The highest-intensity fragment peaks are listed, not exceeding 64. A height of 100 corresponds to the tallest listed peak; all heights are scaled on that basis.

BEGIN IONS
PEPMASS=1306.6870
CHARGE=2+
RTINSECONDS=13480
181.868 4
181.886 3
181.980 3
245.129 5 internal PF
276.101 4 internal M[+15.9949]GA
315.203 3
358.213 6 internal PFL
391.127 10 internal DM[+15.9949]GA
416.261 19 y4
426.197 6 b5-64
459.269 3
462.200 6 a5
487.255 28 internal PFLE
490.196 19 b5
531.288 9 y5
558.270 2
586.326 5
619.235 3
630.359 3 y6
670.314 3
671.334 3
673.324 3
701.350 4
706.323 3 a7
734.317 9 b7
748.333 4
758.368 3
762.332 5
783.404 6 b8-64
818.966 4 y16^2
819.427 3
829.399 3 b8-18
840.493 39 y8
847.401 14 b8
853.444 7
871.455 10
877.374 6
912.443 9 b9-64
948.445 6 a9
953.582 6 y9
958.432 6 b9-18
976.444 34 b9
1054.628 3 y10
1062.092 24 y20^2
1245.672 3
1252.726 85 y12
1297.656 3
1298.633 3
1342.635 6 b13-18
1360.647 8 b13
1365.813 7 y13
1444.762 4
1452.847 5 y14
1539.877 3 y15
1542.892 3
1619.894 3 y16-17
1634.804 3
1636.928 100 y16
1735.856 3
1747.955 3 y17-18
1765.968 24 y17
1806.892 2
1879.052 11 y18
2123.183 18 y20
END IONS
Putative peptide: VDM[+15.9949]GAPFLEPSSIPTTLPLVDGLAR, near certain, 99%
Modified residues: oxidation on M3 | Formula: C117H190N28O37S | Calculated mass: 2611.3567 Da | Mass error: +1.0 ppm | Matched intensity: 85% | Cleavages seen: 14 of 24 | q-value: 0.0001 | Residues whose order the peaks leave open: V1-A5, P6-F7, P14-T15, P18-L19, G22-R25

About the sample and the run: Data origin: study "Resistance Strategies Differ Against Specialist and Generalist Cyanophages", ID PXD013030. Experimental condition: organism: Synechococcus; treatment: cyanophage infection. Digested with trypsin. Instrument: Q Exactive, HCD.